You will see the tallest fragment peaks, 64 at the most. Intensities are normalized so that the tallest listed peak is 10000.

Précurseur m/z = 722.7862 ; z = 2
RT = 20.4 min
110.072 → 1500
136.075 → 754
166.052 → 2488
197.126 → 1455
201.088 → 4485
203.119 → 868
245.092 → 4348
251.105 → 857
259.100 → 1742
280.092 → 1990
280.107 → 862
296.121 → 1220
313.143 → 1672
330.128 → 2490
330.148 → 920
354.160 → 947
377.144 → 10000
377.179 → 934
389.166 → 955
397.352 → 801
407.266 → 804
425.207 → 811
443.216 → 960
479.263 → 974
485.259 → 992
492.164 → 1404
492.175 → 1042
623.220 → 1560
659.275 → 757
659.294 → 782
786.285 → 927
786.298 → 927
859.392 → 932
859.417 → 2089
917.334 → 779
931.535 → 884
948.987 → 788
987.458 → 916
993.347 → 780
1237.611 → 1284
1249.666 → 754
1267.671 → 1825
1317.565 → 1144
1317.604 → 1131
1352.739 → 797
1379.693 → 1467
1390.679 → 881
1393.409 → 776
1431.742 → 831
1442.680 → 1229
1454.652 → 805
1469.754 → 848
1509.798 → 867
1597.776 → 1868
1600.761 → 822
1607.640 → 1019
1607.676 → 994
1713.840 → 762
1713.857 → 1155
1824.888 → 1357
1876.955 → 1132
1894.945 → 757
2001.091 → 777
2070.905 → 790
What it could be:
1. AEELESYMDPM(+15.99)N (0.99)
Chemical formula: C59H89N13O25S2; Precursor error: +3.1 ppm; Bond coverage: 8 of 11; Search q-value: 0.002; Protein: 45 kDa calcium-binding protein (SDF4, Q9BRK5); Protein positions: 300-311; Organism: Homo sapiens; Measured neutral mass: 1443.558 Da; Order taken from the database: A1-E2, E5-S6, M11-N12
Peak labels: immonium Y at 136.075, b2+ at 201.088, y2+ at 280.092, b3+ at 330.128, y3+ at 377.144, b4-H2O+ at 425.207, b4+ at 443.216, y4+ at 492.175, y5+ at 623.220, b6+ at 659.294, y6+ at 786.285

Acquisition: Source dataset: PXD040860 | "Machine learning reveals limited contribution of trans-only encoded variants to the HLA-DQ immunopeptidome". Biological source: Homo sapiens. The sample: run type: fraction series; strain: IHW09084; material: HLA-homozygous B lymphoblastoid cells; medium: RPMI with 15% fetal bovine serum and sodium pyruvate; extract: HLA-DQ-bound peptides (SPVL3 antibody affinity eluate); fraction: RP-HPLC fraction 22. Peptides analyzed as is, no protease digest. Note that the instrument was TripleTOF 5600.